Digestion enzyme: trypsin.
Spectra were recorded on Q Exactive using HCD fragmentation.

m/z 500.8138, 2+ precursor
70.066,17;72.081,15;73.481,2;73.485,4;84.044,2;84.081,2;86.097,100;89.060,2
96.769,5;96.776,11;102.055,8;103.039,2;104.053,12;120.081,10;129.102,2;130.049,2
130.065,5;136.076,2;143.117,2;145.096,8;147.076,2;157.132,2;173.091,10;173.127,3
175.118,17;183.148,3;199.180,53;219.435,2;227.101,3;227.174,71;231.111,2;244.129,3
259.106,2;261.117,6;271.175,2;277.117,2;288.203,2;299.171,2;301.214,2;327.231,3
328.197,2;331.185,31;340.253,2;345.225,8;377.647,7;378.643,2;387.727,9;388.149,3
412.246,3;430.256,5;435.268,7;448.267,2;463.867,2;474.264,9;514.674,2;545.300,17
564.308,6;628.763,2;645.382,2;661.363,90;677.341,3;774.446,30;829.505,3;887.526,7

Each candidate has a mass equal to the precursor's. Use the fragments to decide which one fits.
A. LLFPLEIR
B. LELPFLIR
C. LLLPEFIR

C, that is, LLLPEFIR.

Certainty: 0.99
Annotation:
y1 175.118
y2 288.203
y3 435.268
y4 564.308
y5 661.363
y5²⁺ 331.185
y6 774.446
y6²⁺ 387.727
y7 887.526
b2 227.174
b3 340.253
y2-NH3 271.175
a2 199.180
internal-PE 227.101
internal-EF-H2O 259.106
internal-EF 277.117
imm(P) 70.066
imm(E-H2O) 84.044
imm(L/I) 86.097
imm(E) 102.055
imm(F) 120.081